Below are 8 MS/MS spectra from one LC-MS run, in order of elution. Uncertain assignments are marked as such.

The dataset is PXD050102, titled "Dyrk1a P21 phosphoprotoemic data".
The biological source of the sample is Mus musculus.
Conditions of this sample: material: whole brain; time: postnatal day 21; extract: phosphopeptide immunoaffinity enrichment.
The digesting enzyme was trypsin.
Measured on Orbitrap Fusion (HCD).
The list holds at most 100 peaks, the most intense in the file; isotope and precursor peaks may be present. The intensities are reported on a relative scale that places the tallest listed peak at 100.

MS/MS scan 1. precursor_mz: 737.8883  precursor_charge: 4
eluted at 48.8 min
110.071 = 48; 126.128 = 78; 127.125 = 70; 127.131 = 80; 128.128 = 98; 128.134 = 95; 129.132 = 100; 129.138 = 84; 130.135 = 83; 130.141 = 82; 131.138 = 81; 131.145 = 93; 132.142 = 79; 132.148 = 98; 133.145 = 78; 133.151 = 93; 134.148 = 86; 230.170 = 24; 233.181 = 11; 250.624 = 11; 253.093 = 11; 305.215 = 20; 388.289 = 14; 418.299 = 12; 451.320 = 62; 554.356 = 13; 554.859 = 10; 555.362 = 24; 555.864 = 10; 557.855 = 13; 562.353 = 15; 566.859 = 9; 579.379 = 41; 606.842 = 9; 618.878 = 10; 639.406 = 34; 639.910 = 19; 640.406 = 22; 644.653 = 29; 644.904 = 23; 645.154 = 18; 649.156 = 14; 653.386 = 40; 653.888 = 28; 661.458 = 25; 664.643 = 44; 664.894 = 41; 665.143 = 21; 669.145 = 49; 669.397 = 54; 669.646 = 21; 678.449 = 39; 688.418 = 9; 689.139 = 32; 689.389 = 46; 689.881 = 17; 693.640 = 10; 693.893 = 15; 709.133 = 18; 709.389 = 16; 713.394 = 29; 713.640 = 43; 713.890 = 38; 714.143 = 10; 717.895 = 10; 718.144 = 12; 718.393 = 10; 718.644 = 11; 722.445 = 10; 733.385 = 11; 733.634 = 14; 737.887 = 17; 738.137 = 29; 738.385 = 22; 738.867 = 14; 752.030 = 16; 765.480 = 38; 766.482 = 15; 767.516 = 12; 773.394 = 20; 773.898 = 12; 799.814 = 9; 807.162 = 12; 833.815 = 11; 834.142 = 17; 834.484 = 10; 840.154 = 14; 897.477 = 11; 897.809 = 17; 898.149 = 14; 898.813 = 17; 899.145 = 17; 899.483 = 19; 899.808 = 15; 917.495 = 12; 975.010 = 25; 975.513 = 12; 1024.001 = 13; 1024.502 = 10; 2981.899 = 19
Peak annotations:
- y1, 451.320
- y2, 579.379
- y3, 678.449
- y4, 765.480
- y12++, 773.394
- b1, 418.299
- b5++, 554.356
- b6++, 618.878
- b14++, 1024.001
- y2-NH3, 562.353
- b7-H3PO4++, 653.386
- b13-H3PO4++, 917.495
- b14-H3PO4++, 975.010
- precursor-H3PO4++++, 713.394
- precursor-H2O++++, 733.385
- precursor-NH3++++, 733.634
- precursor++++, 737.887
- imm. H, 110.071
- cleaved tag, 305.215
- reporter, 126.128
- reporter, 127.125
- reporter, 127.131
- reporter, 128.128
- reporter, 128.134
- reporter, 129.132
- reporter, 129.138
- reporter, 130.135
- reporter, 130.141
- reporter, 131.138
- reporter, 131.145
- reporter, 132.142
- reporter, 132.148
- reporter, 133.145
- reporter, 133.151
- reporter, 134.148
- b5++ 13C, 554.859
- b7-H3PO4++ 13C, 653.888
- precursor-H3PO4++++ 13C, 713.640
- precursor-H3PO4++++ 13C2, 713.890
- precursor-H3PO4++++ 13C3, 714.143
- precursor++++ 13C, 738.137
- precursor++++ 13C2, 738.385
- y4 13C, 766.482
- y12++ 13C, 773.898
- b14-H3PO4++ 13C, 975.513
- b14++ 13C, 1024.502
Putative IDs:
* (tmtpro)-LAGEK(tmtpro)ES(ph)PSSAADDHSVQK(tmtpro), fairly high

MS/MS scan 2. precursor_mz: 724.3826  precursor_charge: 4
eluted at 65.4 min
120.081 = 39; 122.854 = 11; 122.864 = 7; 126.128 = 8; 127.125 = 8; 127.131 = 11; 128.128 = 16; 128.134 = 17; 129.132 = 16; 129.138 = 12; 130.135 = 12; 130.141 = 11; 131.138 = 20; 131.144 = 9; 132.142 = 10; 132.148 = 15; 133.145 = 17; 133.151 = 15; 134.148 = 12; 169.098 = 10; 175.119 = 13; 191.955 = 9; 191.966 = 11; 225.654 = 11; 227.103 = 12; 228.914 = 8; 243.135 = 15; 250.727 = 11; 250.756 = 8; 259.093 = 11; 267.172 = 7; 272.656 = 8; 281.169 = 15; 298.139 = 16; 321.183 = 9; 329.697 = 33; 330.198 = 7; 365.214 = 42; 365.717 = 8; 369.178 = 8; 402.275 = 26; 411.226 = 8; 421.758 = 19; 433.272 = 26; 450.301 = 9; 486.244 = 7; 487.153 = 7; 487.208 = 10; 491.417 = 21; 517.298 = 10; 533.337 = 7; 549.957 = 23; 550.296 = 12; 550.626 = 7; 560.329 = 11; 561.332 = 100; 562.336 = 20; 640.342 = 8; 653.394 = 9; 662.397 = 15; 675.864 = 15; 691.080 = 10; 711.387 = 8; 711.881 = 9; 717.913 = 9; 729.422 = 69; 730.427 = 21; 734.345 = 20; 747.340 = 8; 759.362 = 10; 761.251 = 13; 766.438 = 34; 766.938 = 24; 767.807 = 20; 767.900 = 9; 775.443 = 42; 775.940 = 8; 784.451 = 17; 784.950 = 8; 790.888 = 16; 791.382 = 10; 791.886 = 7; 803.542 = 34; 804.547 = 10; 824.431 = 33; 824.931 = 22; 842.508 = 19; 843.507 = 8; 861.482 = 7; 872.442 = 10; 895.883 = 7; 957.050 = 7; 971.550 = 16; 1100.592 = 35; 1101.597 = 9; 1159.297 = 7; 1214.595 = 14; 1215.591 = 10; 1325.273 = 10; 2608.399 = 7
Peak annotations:
- y1, 175.119
- y4, 803.542
- y4++, 402.275
- y8++, 640.342
- y9++, 675.864
- y10++, 711.387
- y12++, 824.431
- y12+++, 549.957
- b1, 433.272
- b2, 561.332
- b4, 729.422
- b5, 842.508
- b6, 971.550
- y10-H3PO4++, 662.397
- y12-H3PO4++, 775.443
- a2, 533.337
- internal PEA, 298.139
- internal PEAA, 369.178
- internal PALE, 411.226
- imm. F, 120.081
- reporter, 126.128
- reporter, 127.125
- reporter, 127.131
- reporter, 128.128
- reporter, 128.134
- reporter, 129.132
- reporter, 129.138
- reporter, 130.135
- reporter, 130.141
- reporter, 131.138
- reporter, 131.144
- reporter, 132.142
- reporter, 132.148
- reporter, 133.145
- reporter, 133.151
- reporter, 134.148
- y12+++ 13C, 550.296
- y12+++ 13C2, 550.626
- b2 13C, 562.336
- b4 13C, 730.427
- y12-H3PO4++ 13C, 775.940
- y4 13C, 804.547
- y12++ 13C, 824.931
- b5 13C, 843.507
Putative IDs:
* (tmtpro)-QQPALEQFPEAAAHST(ph)PVK(tmtpro)R at M+1, low
* (tmtpro)-QQPALEQ(deam)FPEAAAHS(ph)TPVK(tmtpro)R, very low

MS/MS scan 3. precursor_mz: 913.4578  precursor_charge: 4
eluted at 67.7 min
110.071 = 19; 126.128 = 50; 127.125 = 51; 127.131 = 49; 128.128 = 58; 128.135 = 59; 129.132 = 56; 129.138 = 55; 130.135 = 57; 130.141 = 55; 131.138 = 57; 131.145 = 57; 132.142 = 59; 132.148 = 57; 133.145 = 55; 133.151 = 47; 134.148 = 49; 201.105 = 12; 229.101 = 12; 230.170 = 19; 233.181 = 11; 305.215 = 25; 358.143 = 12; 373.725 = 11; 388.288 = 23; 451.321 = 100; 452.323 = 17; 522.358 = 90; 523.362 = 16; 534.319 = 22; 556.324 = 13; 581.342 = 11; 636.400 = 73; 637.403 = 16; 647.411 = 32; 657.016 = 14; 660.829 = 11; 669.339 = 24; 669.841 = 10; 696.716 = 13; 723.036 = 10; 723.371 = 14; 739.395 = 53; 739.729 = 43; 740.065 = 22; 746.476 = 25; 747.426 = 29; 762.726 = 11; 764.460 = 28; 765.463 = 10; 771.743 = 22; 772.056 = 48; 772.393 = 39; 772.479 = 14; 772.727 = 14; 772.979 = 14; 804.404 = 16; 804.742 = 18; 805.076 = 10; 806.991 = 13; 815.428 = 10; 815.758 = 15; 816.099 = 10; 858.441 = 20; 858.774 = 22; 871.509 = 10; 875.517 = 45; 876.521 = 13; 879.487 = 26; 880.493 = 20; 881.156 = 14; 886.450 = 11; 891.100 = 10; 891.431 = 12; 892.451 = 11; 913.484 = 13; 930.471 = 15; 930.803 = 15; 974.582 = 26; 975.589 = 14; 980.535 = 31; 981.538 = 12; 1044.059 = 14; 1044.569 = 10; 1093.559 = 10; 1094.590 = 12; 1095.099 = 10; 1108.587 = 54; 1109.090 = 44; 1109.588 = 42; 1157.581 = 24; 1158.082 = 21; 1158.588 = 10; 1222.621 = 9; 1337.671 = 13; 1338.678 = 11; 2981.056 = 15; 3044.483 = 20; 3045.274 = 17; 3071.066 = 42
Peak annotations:
- y1, 451.321
- y2, 522.358
- y3, 636.400
- y4, 764.460
- y5, 879.487
- y6, 980.535
- y9, 1337.671
- y9++, 669.339
- b3, 534.319
- b4, 647.411
- b5, 746.476
- b6, 875.517
- b7, 974.582
- b8++, 556.324
- b9++, 772.479
- b12+++, 657.016
- b15++, 1157.581
- b15+++, 772.056
- b16+++, 804.404
- b18+++, 891.100
- y9-NH3++, 660.829
- b10-H3PO4++, 806.991
- b11-H3PO4++, 871.509
- b14-H3PO4++, 1044.059
- b15-H3PO4++, 1108.587
- internal PM-CO, 201.105
- internal PM, 229.101
- internal EPM, 358.143
- imm. H, 110.071
- cleaved tag, 305.215
- reporter, 126.128
- reporter, 127.125
- reporter, 127.131
- reporter, 128.128
- reporter, 128.135
- reporter, 129.132
- reporter, 129.138
- reporter, 130.135
- reporter, 130.141
- reporter, 131.138
- reporter, 131.145
- reporter, 132.142
- reporter, 132.148
- reporter, 133.145
- reporter, 133.151
- reporter, 134.148
- y1 13C, 452.323
- y2 13C, 523.362
- y3 13C, 637.403
- y9++ 13C, 669.841
- y4 13C, 765.463
- b15+++ 13C, 772.393
- b15+++ 13C2, 772.727
- b9++ 13C, 772.979
- b16+++ 13C, 804.742
- b16+++ 13C2, 805.076
- b6 13C, 876.521
- y5 13C, 880.493
- b18+++ 13C, 891.431
- b7 13C, 975.589
- y6 13C, 981.538
- b14-H3PO4++ 13C, 1044.569
- b15-H3PO4++ 13C, 1109.090
- b15-H3PO4++ 13C2, 1109.588
- b15++ 13C, 1158.082
- b15++ 13C2, 1158.588
- y9 13C, 1338.678
Putative IDs:
* (tmtpro)-SAALVEVHK(tmtpro)S(ph)EESEEPMETDQNAK(tmtpro), high

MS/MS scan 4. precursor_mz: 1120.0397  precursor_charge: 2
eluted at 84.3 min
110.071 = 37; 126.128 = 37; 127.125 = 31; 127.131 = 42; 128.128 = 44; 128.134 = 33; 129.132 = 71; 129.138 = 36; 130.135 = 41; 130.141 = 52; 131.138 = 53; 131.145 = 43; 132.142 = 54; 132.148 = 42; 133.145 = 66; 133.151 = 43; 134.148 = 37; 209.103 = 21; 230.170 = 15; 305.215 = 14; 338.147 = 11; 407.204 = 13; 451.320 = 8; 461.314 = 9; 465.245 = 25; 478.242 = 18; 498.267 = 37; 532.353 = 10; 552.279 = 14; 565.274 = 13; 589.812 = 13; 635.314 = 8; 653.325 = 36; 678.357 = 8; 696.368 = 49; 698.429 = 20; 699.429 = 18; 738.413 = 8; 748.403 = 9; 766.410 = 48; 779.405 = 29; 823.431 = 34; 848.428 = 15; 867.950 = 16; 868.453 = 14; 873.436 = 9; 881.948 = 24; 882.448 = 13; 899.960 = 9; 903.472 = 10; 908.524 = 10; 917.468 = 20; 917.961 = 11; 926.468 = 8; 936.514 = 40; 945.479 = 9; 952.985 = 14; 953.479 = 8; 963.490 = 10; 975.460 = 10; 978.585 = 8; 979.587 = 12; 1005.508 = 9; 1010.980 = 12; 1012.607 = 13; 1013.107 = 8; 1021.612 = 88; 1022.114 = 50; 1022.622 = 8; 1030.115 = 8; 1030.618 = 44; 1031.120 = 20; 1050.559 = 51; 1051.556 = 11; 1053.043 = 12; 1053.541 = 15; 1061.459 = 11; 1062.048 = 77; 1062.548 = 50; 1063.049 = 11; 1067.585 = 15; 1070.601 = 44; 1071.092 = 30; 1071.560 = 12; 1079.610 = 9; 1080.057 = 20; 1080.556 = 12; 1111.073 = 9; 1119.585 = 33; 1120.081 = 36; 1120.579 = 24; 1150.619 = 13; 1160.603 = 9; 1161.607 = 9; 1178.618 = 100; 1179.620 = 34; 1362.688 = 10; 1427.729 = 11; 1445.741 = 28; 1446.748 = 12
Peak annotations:
- y5, 498.267
- y7, 696.368
- y10, 1061.459
- b1, 465.245
- b2, 552.279
- b3, 653.325
- b4, 766.410
- b5, 823.431
- b6, 936.514
- b7, 1050.559
- b8, 1178.618
- b15++, 975.460
- b16++, 1010.980
- y7-H2O, 678.357
- y8-H3PO4, 779.405
- y10-H3PO4, 963.490
- b3-H2O, 635.314
- b4-H2O, 748.403
- b8-H2O, 1160.603
- b11-H3PO4, 1445.741
- b15-H3PO4++, 926.468
- b17-H3PO4++, 1005.508
- a4, 738.413
- a6, 908.524
- a8, 1150.619
- internal HA, 209.103
- internal PTHA, 407.204
- internal PTHAA, 478.242
- internal PTHAAS, 565.274
- imm. H, 110.071
- cleaved tag, 305.215
- reporter, 126.128
- reporter, 127.125
- reporter, 127.131
- reporter, 128.128
- reporter, 128.134
- reporter, 129.132
- reporter, 129.138
- reporter, 130.135
- reporter, 130.141
- reporter, 131.138
- reporter, 131.145
- reporter, 132.142
- reporter, 132.148
- reporter, 133.145
- reporter, 133.151
- reporter, 134.148
- b7 13C, 1051.556
- b8-H2O 13C, 1161.607
- b8 13C, 1179.620
- b11-H3PO4 13C, 1446.748
Putative IDs:
* (tmtpro)-C(cam)STIGLNQPST(ph)PTHAASI, high

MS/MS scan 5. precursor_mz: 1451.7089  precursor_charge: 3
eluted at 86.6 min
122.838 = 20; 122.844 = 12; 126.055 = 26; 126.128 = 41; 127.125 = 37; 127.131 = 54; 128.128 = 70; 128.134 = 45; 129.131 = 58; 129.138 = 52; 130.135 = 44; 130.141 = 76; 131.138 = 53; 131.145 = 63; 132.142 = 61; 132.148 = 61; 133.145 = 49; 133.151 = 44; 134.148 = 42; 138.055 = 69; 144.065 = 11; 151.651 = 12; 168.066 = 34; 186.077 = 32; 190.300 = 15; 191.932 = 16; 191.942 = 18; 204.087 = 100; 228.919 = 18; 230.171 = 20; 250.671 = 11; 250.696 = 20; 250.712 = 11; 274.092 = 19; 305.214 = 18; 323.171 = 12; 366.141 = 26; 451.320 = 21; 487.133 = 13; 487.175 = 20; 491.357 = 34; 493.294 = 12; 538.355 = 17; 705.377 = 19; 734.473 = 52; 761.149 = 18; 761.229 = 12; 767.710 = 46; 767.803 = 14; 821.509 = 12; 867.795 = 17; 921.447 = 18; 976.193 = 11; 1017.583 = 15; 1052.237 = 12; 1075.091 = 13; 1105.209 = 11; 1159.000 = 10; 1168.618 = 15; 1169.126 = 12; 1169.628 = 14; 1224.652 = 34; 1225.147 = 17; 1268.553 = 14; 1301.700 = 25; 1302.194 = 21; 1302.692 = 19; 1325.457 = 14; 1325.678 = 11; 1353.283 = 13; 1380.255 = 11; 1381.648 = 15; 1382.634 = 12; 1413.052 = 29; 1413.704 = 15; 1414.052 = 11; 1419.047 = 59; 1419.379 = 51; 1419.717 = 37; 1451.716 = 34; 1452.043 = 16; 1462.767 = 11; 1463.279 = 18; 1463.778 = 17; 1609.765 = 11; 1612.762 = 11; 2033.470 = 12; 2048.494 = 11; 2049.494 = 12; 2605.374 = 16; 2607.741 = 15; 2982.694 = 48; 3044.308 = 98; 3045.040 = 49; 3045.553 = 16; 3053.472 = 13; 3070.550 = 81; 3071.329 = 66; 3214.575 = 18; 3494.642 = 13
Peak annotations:
- y1, 451.320
- y2, 538.355
- y4, 734.473
- y5, 821.509
- y13++, 1017.583
- y14++, 1075.091
- y17++, 1224.652
- b2, 493.294
- b4, 705.377
- b6, 921.447
- b9, 1268.553
- b10, 1381.648
- b12, 1609.765
- cleaved tag, 305.214
- reporter, 126.128
- reporter, 127.125
- reporter, 127.131
- reporter, 128.128
- reporter, 128.134
- reporter, 129.131
- reporter, 129.138
- reporter, 130.135
- reporter, 130.141
- reporter, 131.138
- reporter, 131.145
- reporter, 132.142
- reporter, 132.148
- reporter, 133.145
- reporter, 133.151
- reporter, 134.148
- y17++ 13C, 1225.147
Putative IDs:
* (tmtpro)-TSPDTDSEMLIDQS(ph)PSDDK(tmtpro)GHTEENLSPVSK(tmtpro) at M+1, fairly high

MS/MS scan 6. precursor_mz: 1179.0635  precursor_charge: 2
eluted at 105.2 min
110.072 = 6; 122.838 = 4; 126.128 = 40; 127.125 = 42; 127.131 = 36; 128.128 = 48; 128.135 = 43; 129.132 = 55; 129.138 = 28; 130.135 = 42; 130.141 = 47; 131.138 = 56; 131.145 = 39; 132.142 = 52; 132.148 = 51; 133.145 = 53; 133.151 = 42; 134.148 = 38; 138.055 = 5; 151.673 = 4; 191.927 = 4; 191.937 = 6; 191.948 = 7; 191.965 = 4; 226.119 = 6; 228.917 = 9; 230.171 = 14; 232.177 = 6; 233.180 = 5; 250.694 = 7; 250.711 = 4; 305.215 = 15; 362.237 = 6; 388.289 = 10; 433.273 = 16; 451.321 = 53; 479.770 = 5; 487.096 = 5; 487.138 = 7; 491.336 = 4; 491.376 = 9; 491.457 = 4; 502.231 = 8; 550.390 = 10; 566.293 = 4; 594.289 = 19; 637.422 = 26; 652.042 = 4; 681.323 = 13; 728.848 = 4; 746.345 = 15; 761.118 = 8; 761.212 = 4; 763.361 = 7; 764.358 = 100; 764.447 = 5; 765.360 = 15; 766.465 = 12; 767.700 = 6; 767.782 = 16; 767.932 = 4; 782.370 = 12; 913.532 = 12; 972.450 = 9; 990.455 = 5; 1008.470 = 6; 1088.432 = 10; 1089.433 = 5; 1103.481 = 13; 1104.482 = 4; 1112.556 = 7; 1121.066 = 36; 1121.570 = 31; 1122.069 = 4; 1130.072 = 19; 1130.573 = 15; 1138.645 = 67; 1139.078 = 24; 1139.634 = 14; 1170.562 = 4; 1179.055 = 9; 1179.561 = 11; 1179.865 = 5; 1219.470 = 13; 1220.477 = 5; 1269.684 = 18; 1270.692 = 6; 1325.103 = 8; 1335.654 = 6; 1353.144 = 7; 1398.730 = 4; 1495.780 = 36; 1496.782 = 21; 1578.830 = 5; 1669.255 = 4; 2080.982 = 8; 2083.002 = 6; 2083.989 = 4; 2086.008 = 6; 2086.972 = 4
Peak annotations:
- y1, 451.321
- y2, 550.390
- y3, 637.422
- y4, 766.465
- y5, 913.532
- y7, 1138.645
- y8, 1269.684
- y9, 1398.730
- y10, 1495.780
- b1, 362.237
- b2, 433.273
- y11-H3PO4, 1578.830
- internal PQFE, 502.231
- cleaved tag, 305.215
- reporter, 126.128
- reporter, 127.125
- reporter, 127.131
- reporter, 128.128
- reporter, 128.135
- reporter, 129.132
- reporter, 129.138
- reporter, 130.135
- reporter, 130.141
- reporter, 131.138
- reporter, 131.145
- reporter, 132.142
- reporter, 132.148
- reporter, 133.145
- reporter, 133.151
- reporter, 134.148
- y8 13C, 1270.692
- y10 13C, 1496.782
Putative IDs:
* (tmtpro)-GAC(cam)ST(ph)PEMPQFESVK(tmtpro) at M+1, medium
* (tmtpro)-GAC(cam)S(ph)TPEMPQFESVK(tmtpro) at M+1, very low

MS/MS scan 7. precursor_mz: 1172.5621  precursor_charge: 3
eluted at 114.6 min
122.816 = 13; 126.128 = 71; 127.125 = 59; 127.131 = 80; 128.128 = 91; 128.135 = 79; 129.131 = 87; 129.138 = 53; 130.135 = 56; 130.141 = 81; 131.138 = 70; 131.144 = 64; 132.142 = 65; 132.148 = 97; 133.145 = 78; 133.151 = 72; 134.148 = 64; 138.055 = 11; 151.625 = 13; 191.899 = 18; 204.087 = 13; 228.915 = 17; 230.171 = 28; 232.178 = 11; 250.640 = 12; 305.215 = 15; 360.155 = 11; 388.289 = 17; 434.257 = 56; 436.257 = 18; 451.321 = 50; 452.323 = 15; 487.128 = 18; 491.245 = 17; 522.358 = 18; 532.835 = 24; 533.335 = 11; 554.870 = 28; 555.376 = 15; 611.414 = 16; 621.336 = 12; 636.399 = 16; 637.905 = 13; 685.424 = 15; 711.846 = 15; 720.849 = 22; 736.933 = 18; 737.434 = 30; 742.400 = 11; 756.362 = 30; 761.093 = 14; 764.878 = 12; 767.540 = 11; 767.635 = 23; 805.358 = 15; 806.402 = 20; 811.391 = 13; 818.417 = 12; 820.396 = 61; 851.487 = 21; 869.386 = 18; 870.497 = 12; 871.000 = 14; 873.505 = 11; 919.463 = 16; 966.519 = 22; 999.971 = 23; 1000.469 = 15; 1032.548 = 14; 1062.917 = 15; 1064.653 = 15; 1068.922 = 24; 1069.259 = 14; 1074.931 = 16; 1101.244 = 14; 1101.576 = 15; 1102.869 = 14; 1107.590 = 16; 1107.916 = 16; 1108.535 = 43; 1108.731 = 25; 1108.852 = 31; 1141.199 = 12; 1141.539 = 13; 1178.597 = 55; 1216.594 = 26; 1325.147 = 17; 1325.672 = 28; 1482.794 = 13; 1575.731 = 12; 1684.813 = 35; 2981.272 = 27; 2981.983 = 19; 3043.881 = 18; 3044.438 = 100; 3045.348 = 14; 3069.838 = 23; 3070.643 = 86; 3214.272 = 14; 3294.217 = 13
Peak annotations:
- y1, 451.321
- y3, 685.424
- y5, 873.505
- b1, 434.257
- b4, 1064.653
- b4++, 532.835
- b6++, 637.905
- y11-H3PO4, 1482.794
- b8-H3PO4++, 736.933
- cleaved tag, 305.215
- reporter, 126.128
- reporter, 127.125
- reporter, 127.131
- reporter, 128.128
- reporter, 128.135
- reporter, 129.131
- reporter, 129.138
- reporter, 130.135
- reporter, 130.141
- reporter, 131.138
- reporter, 131.144
- reporter, 132.142
- reporter, 132.148
- reporter, 133.145
- reporter, 133.151
- reporter, 134.148
- y1 13C, 452.323
- b4++ 13C, 533.335
- b8-H3PO4++ 13C, 737.434
Putative IDs:
* (tmtpro)-EPTK(tmtpro)PLES(ph)PTS(ph)PVS(ph)NETTSSFK(tmtpro), low
* (tmtpro)-EPTK(tmtpro)PLES(ph)PTS(ph)PVSNET(ph)TSSFK(tmtpro), very low
* (tmtpro)-EPTK(tmtpro)PLES(ph)PT(ph)S(ph)PVSNETTSSFK(tmtpro), very low

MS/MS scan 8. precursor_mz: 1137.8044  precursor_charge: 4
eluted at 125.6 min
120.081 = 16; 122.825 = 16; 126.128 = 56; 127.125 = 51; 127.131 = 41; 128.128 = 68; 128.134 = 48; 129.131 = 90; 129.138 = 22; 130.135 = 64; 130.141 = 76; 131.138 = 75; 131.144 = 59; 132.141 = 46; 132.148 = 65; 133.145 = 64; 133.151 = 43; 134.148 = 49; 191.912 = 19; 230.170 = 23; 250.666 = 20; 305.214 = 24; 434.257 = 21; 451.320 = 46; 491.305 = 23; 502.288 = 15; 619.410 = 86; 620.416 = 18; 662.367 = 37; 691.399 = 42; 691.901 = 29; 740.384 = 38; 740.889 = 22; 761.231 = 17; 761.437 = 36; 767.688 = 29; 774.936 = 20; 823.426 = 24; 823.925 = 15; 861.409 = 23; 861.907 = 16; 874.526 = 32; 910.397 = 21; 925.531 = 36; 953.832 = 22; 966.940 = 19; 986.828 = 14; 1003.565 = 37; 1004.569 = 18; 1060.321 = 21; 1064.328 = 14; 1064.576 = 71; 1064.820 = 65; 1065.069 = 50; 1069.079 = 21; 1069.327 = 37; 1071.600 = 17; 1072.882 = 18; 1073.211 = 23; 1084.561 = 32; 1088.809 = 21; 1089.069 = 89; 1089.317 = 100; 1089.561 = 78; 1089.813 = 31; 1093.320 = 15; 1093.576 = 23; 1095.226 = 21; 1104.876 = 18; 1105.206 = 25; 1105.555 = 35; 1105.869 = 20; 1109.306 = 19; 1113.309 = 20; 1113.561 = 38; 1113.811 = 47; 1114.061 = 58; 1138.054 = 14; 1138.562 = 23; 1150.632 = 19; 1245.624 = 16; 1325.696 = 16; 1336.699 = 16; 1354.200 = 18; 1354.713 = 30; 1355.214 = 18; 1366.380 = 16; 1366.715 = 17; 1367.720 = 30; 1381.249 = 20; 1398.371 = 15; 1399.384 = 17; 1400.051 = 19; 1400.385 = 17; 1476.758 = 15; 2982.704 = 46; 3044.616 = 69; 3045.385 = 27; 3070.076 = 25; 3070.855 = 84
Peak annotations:
- y1, 451.320
- y3, 619.410
- y9, 1325.696
- y11++, 740.384
- b1, 434.257
- b3, 662.367
- b4, 761.437
- b5, 874.526
- b6, 1003.565
- b7, 1150.632
- b9, 1336.699
- y11-H3PO4++, 691.399
- y13-H3PO4++, 823.426
- b11-H2O, 1476.758
- b21-H3PO4++, 1354.200
- precursor-H3PO4++++, 1113.309
- imm. F, 120.081
- cleaved tag, 305.214
- reporter, 126.128
- reporter, 127.125
- reporter, 127.131
- reporter, 128.128
- reporter, 128.134
- reporter, 129.131
- reporter, 129.138
- reporter, 130.135
- reporter, 130.141
- reporter, 131.138
- reporter, 131.144
- reporter, 132.141
- reporter, 132.148
- reporter, 133.145
- reporter, 133.151
- reporter, 134.148
- y3 13C, 620.416
- y11-H3PO4++ 13C, 691.901
- y11++ 13C, 740.889
- y13-H3PO4++ 13C, 823.925
- b6 13C, 1004.569
- precursor-H3PO4++++ 13C, 1113.561
- precursor-H3PO4++++ 13C2, 1113.811
- precursor-H3PO4++++ 13C3, 1114.061
- b21-H3PO4++ 13C, 1354.713
- b21-H3PO4++ 13C2, 1355.214
Putative IDs:
* (tmtpro)-EIDVLEFGESAPAAS(ph)K(tmtpro)ENSAAPS(ph)PGRPQSAS(ph)PAK(tmtpro), low
* (tmtpro)-EIDVLEFGESAPAASK(tmtpro)ENS(ph)AAPS(ph)PGRPQSAS(ph)PAK(tmtpro), very low